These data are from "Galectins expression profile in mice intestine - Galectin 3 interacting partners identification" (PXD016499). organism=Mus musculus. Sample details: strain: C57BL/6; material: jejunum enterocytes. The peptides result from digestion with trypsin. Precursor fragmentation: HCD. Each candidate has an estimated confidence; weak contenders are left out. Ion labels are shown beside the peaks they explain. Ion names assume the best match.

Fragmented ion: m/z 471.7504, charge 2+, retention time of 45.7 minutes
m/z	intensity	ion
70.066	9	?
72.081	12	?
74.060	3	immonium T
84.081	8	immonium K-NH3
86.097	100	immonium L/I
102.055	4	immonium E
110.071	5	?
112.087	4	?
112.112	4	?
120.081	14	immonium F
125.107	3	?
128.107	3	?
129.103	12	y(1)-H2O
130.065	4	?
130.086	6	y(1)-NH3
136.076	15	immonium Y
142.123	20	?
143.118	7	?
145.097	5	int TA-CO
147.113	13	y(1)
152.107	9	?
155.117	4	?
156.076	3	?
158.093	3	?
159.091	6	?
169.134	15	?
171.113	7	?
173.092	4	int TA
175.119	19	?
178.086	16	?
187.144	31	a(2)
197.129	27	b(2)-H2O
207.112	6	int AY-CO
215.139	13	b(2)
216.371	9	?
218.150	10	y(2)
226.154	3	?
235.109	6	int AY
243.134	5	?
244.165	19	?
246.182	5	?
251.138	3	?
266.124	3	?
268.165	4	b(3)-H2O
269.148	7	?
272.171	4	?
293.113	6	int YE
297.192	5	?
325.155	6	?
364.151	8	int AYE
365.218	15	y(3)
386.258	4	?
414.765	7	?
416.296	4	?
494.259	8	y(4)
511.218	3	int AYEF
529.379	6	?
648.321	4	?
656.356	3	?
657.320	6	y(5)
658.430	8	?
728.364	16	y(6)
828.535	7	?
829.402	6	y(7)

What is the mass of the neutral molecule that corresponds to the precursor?
The neutral mass is 941.486 Da, from (m/z − 1.00728) × 2.

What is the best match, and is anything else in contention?
LTAYEFAK - 0.99

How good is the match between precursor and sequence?
Using the theoretical m/z of 471.7502, one obtains an error of +0.4 ppm.

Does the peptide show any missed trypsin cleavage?
Count: 0.

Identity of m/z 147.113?
m/z 147.113 is labelled y(1), which refers to the last residue (K), charge 1+.

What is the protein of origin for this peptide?
17-beta-hydroxysteroid dehydrogenase 13 (Hsd17b13, Q8VCR2), residues 51 to 58 (shared; other genes: 1).